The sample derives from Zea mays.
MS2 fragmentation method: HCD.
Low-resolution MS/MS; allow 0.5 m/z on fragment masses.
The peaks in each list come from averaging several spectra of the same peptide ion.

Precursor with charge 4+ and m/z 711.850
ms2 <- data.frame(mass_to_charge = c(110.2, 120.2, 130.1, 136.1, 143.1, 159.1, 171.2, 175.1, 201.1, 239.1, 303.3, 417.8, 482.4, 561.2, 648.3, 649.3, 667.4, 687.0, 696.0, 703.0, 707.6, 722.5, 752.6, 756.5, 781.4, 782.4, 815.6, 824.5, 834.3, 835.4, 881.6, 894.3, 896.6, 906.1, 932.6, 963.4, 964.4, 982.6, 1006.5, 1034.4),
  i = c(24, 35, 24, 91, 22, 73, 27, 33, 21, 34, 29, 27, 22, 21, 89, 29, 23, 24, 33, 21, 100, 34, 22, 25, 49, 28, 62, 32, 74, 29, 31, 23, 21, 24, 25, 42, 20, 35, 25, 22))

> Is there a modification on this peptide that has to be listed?
No modifications to list.

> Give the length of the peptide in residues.
The peptide has 25 residues.

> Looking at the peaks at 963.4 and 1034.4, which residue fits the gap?
The residue matching the gap of 71.0 is alanine (A), residue mass 71.0.

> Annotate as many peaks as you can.
mz,ion
175.1,y1 +R
303.3,y2 +K
561.2,y4 +EE
648.3,y5 +S
834.3,y6 +W
417.8,y6^2
963.4,y7 +E
482.4,y7^2
1034.4,y8 +A
756.5,y13^2
239.1,b2 +HT
120.2,b2^2
667.4,b12^2
696.0,b13^2 +G
752.6,b14^2 +I
781.4,b15^2 +G
824.5,b16^2 +S
906.1,b17^2 +Y
815.6,b16-H2O^2
881.6,y15^2 or b8
982.6,b9 or y17^2
707.6,prec-H2O^4
110.2,H immonium
136.1,Y immonium
159.1,W immonium
649.3,y5+i
835.4,y6+i
964.4,y7+i

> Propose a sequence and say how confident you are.
HTDVLDSITTHLGIGSYAEWSEEKR
Estimated probability: 99%
Lower-ranked matches: none close

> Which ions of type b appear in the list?
b2, b12, b13, b14, b15, b16 and b17.

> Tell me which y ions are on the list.
y1, y2, y4, y5, y6, y7, y8 and y13.